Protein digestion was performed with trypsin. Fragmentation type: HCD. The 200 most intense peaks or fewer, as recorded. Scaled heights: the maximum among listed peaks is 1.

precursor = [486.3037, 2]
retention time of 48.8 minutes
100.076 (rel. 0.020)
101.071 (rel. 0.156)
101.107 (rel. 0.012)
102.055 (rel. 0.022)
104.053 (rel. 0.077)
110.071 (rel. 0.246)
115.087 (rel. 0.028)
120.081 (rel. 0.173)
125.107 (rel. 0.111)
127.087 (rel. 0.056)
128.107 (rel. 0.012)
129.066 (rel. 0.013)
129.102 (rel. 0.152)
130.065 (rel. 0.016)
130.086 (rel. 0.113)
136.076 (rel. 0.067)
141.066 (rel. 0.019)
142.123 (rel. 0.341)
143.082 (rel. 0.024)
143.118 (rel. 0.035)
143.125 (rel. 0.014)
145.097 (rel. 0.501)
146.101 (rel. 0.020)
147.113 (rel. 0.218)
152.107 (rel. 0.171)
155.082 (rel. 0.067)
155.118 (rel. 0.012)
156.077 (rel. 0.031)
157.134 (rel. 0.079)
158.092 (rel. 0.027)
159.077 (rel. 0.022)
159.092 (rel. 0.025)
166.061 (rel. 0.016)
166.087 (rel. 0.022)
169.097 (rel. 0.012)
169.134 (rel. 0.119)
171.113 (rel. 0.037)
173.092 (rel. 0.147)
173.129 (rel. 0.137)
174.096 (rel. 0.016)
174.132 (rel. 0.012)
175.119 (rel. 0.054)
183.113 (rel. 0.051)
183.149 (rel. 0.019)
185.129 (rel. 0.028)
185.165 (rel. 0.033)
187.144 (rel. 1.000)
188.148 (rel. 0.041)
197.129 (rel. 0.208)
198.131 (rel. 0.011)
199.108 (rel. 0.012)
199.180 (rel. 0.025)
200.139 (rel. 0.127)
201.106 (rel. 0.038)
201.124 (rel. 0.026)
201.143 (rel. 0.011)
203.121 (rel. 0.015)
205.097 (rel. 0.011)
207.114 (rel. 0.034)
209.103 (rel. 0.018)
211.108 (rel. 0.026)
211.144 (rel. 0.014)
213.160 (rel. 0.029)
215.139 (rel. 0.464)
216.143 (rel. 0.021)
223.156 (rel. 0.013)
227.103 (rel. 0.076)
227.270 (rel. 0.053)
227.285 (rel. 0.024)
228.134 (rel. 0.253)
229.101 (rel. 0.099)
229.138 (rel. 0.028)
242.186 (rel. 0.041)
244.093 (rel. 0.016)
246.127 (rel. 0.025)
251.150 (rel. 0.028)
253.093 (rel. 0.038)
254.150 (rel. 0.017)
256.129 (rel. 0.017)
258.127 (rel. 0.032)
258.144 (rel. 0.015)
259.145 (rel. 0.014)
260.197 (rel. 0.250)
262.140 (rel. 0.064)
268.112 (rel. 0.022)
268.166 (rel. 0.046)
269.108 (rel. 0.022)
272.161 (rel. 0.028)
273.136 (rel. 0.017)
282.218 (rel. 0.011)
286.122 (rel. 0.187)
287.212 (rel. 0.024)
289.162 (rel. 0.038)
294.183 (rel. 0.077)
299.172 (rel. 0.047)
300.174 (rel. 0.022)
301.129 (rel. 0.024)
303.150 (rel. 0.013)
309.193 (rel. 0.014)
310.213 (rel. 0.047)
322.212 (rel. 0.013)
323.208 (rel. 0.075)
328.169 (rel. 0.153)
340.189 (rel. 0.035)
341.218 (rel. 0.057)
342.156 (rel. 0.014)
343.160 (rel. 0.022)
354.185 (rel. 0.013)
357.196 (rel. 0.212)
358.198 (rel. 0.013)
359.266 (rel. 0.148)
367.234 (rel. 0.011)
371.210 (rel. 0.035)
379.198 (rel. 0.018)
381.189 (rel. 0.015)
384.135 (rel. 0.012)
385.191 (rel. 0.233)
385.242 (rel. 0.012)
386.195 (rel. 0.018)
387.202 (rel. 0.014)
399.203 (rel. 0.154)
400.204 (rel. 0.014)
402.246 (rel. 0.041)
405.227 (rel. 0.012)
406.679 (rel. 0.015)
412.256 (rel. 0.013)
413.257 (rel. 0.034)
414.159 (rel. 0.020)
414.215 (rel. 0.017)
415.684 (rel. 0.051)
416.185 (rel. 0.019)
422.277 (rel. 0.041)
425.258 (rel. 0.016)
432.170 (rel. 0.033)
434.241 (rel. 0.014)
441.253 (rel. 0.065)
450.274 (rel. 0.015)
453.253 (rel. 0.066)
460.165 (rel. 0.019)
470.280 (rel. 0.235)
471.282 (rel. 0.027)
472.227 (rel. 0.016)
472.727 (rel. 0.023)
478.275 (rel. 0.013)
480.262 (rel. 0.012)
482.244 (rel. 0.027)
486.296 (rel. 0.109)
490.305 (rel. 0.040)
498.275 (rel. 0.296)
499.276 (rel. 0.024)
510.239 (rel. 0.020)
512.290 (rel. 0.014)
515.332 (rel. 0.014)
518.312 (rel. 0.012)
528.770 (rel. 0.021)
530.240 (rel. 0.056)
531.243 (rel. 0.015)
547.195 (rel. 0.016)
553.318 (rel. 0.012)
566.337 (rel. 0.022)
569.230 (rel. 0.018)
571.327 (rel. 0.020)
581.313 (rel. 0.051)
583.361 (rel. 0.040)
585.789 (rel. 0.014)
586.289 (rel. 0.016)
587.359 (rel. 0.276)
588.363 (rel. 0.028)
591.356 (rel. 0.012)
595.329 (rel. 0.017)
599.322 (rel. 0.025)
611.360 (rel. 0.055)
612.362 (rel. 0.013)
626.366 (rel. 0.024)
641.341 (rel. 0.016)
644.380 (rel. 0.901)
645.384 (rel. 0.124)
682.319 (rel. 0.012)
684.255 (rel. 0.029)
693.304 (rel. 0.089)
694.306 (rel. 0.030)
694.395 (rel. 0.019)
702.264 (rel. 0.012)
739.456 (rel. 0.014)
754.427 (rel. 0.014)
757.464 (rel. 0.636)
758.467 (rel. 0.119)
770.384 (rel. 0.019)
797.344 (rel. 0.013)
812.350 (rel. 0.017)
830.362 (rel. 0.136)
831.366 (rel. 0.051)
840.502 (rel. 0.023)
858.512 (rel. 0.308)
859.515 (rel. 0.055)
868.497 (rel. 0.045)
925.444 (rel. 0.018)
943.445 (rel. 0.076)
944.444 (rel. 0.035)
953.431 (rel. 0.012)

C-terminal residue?
Residue: lysine (K).

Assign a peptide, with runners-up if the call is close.
#1 LTIGPMVLK (almost certain)

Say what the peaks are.
187.14 a2, 644.38 y6, 757.46 y7, 215.14 b2, 858.51 y8, 587.36 y5, 260.20 y2, 385.19 GPMV internal, 147.11 y1, 197.13 b2-H2O, 286.12 GPM internal, 399.20 IGPM internal, 328.17 PMV internal, 129.10 y1-H2O, 359.27 y3, 645.38 y6 M+1, 758.47 y7 M+1, 130.09 y1-NH3, 229.10 PM internal, 104.05 imm M, 294.18 y5²⁺, 155.08 GP internal, 441.25 PMVL internal, 127.09 GP-CO internal, 859.52 y8 M+1, 310.21 b3-H2O, 268.17 IGP internal, 242.19 y2-H2O, 188.15 a2 M+1, 490.31 y4, 201.11 PM-CO internal, 171.11 IG internal, 143.12 IG-CO internal, 185.17 VL-CO internal, 213.16 VL internal, 588.36 y5 M+1, 272.16 TIG internal, 840.50 y8-H2O, 216.14 b2 M+1, 694.40 b7-H2O, 386.20 GPMV internal M+1, 254.15 TIG-H2O internal, 595.33 b6-H2O, 400.20 IGPM internal M+1, 385.24 b4, 101.11 imm K, 198.13 b2-H2O M+1, 367.23 b4-H2O

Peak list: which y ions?
y1, y2, y3, y4, y5, y6, y7 and y8.

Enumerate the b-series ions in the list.
b2 and b4.

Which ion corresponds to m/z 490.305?
m/z 490.305 is labelled y4, which refers to the last 4 residues (MVLK), charge 1+.